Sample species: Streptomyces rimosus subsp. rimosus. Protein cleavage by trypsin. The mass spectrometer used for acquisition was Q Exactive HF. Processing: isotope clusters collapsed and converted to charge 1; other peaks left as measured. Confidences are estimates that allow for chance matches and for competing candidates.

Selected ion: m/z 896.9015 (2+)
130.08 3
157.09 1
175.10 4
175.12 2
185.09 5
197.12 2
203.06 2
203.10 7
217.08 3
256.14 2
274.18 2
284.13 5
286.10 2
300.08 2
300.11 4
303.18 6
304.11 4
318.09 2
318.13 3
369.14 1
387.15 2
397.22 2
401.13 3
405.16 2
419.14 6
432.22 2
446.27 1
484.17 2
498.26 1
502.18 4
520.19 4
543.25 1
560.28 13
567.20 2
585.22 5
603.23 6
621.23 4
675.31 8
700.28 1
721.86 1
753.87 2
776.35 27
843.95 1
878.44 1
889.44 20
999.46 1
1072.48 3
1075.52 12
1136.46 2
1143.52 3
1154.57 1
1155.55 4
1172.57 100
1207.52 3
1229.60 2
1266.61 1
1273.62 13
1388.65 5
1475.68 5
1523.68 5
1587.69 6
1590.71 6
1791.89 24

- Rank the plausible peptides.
  TTDSDTPWLTDQEQR
Match probability: 0.99

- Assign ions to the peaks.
  y2 303.18
internal TDS 304.11
b4-H2O 387.15
b4 405.16
internal TDSD 419.14
y3 432.22
b5-H2O 502.18
b5 520.19
y4-NH3 543.25
y4 560.28
b6-H2O 603.23
b6 621.23
y5 675.31
b7-H2O 700.28
y6 776.35
y7 889.44
y8 1075.52
y9-H2O 1154.57
y9-NH3 1155.55
y9 1172.57
y10 1273.62
y11 1388.65
y12 1475.68
y13 1590.71